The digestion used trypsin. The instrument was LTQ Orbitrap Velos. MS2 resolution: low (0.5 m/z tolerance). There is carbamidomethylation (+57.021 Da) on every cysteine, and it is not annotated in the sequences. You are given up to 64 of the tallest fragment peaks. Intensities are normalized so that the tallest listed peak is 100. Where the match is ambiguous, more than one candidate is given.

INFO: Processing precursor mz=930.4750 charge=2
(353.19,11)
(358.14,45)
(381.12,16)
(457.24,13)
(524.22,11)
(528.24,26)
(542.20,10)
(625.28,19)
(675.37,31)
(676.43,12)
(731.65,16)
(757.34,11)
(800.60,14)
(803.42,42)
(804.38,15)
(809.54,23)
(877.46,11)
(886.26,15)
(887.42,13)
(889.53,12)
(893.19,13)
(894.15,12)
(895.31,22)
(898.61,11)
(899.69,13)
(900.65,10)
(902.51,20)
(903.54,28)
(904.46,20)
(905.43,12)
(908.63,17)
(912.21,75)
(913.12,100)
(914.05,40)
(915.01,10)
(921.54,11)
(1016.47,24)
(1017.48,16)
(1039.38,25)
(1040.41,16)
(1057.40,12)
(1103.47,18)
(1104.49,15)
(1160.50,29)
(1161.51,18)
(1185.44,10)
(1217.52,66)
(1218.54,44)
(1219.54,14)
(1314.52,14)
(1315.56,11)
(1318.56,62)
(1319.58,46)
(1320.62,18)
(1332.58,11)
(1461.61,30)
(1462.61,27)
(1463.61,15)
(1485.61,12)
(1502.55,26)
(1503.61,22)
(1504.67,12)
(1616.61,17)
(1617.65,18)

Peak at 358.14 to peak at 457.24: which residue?
A gap of 99.10 fits valine (V), residue mass 99.07.

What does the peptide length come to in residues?
Length: 18 residues.

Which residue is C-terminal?
That is lysine (K).

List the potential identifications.
EIGVE(+14.02)TGGSNVQFAVNPK, 0.90

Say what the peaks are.
1217.52 → y12+
1318.56 → y13+
1319.58 → y13+ isotope
358.14 → y3+
1218.54 → y12+ isotope
803.42 → y7+
675.37 → y6+
1461.61 → y14+
1160.50 → y11+
1462.61 → y14+ isotope
528.24 → y5+
1502.55 → b15+
1039.38 → b11-H2O+
1016.47 → y9+
809.54 → y16++
1503.61 → b15+ isotope
902.51 → y8+
625.28 → b6-H2O+
1161.51 → y11+ isotope
1103.47 → y10+
1616.61 → b16+
381.12 → b4-H2O+
1017.48 → y9+ isotope
804.38 → y7+ isotope
1104.49 → y10+ isotope
1314.52 → b13-H2O+
457.24 → y4+
1485.61 → b15-NH3+
1057.40 → b11+
676.43 → y6+ isotope
921.54 → precursor-H2O++
524.22 → b5-H2O+
1332.58 → b13+
757.34 → b8+
1185.44 → b12+
542.20 → b5+

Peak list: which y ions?
y3, y4, y5, y6, y7, y8, y9, y10, y11, y12, y13, y14 and y16.

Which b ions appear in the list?
b5, b8, b11, b12, b13, b15 and b16.

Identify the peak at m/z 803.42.
m/z 803.42 corresponds to y7+, i.e. the last 7 residues (QFAVNPK), charge 1+.